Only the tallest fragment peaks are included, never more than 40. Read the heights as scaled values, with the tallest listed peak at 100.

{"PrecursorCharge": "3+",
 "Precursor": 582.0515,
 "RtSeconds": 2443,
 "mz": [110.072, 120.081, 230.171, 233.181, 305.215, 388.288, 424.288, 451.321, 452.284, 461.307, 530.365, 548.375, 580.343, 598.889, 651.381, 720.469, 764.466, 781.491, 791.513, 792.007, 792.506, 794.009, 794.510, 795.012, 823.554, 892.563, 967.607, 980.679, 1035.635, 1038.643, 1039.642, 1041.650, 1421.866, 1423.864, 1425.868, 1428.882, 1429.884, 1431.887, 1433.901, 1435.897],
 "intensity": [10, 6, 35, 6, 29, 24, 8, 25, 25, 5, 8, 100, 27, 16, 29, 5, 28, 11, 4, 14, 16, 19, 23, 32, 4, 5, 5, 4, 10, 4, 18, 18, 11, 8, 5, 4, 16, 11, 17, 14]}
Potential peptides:
1. [+304.2071]-FQALK[+304.2071]PK[+304.2071] (0.99)
Modifications: a TMTpro tag on the N-terminus, a TMTpro tag on K5 and a TMTpro tag on K7; Formula: C64[13C]21H141N13[15N]6O18; Calculated monoisotopic mass: 1743.1229 Da; Mass error: +5.6 ppm; Intensity explained: 46%; Backbone bonds with an ion: 6 of 6; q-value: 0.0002; Measured neutral mass: 1743.133 Da; Residues whose order the peaks leave open: none
Fragment ions: 120.081 = imm. F, 305.215 = tag ion, 424.288 = a1, 451.321 = y1, 452.284 = b1, 530.365 = y2-18, 548.375 = y2, 580.343 = b2, 598.889 = b5(2+), 651.381 = b3, 764.466 = b4, 980.679 = y3

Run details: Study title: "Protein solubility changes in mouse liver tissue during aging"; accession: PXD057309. The sample was taken from Mus musculus. Recorded for this sample: run type: fraction series; material: liver; fraction: 22. For digestion, trypsin was used. How were the spectra acquired? On Orbitrap Exploris 480, using HCD.